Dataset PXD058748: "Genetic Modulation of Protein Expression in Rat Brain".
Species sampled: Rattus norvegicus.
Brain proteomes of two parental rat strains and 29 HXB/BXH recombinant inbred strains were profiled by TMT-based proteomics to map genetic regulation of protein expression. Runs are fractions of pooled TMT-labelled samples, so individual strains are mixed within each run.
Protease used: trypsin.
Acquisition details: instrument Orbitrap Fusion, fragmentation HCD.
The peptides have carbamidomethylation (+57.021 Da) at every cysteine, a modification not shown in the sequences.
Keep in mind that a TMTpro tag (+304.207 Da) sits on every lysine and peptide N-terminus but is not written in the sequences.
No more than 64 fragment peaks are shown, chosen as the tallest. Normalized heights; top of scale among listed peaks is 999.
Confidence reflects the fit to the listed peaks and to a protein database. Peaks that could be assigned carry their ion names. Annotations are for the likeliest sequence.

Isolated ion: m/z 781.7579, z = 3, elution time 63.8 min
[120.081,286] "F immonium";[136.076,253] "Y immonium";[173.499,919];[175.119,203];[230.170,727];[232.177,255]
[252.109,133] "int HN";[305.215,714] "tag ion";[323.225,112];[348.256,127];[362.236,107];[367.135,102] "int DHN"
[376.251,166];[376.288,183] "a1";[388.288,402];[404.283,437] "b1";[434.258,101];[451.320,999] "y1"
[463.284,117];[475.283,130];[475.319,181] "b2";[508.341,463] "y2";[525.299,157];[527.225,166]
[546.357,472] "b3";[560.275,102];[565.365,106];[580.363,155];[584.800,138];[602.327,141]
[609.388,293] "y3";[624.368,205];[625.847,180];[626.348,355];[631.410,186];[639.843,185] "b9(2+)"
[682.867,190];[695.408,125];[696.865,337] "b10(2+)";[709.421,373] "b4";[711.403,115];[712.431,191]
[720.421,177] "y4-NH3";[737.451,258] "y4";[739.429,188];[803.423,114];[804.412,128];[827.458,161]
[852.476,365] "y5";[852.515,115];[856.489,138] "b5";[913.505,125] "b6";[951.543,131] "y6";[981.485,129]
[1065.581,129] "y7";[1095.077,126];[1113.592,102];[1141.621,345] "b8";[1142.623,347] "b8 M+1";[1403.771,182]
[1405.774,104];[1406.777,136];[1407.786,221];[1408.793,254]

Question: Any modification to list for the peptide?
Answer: Modifications to report: none.

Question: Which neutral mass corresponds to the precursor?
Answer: 2342.252 Da, the result of (m/z minus 1.00728) times 3.

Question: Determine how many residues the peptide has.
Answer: The peptide has 16 residues.

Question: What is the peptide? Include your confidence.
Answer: VAAYFGLDHNVDQTGK
Confidence: 99%
Alternative assignments: nothing close

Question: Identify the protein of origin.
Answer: cAMP regulated phosphoprotein 21 (Arpp21, A0A0G2JVX9), residues 201 to 216 (shared; other genes: 1).

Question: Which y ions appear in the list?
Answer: y1, y2, y3, y4, y5, y6 and y7.

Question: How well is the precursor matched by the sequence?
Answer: Against the calculated m/z of 781.7578, the error is +0.1 ppm.